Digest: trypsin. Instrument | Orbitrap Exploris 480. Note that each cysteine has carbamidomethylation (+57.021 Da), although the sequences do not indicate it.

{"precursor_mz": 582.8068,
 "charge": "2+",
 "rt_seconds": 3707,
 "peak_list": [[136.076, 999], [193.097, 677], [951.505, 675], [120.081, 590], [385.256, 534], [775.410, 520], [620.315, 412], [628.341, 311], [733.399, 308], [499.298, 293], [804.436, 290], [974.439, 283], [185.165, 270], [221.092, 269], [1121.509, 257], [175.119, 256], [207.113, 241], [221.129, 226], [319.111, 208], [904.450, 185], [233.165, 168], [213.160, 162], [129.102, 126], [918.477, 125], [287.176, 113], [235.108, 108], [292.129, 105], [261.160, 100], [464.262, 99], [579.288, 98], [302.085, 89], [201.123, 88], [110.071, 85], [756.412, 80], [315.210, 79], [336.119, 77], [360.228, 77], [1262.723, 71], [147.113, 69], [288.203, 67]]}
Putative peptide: IFEPVDAAFR
ID confidence: 99%
Could also be: none in contention
Modified residues: none; Molecular formula: C55H81N13O15; Precursor error: +1.3 ppm; Explained intensity: 21%; Bond coverage: 5 of 9; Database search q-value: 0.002; Measured neutral mass: 1163.599 Da; Order not fixed by the main ion series: I1-F2, P4-V5, A7-F9
Peak labels: 120.081 immonium F | 175.119 y1 | 233.165 a2 | 261.160 b2 | 464.262 y4 | 579.288 y5 | 775.410 y7 | 904.450 y8